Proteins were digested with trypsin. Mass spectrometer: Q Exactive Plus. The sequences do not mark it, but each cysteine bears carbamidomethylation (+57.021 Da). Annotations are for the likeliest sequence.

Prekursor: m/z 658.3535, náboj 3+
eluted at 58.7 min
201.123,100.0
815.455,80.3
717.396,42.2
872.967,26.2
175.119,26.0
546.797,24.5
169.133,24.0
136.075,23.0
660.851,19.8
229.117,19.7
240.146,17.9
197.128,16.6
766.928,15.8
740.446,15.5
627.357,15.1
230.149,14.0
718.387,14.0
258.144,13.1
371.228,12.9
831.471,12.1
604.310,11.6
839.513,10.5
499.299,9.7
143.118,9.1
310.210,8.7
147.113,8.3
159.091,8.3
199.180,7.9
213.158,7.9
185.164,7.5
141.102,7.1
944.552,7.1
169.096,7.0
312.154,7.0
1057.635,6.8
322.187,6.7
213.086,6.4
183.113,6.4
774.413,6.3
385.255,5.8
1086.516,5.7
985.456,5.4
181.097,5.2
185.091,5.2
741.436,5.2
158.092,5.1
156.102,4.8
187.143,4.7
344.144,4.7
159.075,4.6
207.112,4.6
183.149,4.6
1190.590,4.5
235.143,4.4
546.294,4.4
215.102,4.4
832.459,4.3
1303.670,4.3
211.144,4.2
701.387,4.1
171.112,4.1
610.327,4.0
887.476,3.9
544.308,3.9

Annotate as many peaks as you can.
a2+ = 201.123; y14++ = 815.455; y12++ = 717.396; y15++ = 872.967; y1+ = 175.119; y9++ = 546.797; int PV-CO = 169.133; Y immonium = 136.075; y11++ = 660.851; b2+ = 229.117; int PV = 197.128; y13++ = 766.928; y10++ = 604.310; int PVL = 310.210; int VL = 213.158; int VL-CO = 185.164; int DPV = 312.154; int DP = 213.086; int DP-CO = 185.091; y1-NH3+ = 158.092; b3+ = 344.144; y10-NH3+ = 1190.590; y11-NH3+ = 1303.670

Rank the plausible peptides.
1) DIDPVLLDTYRQNLAAR - 99%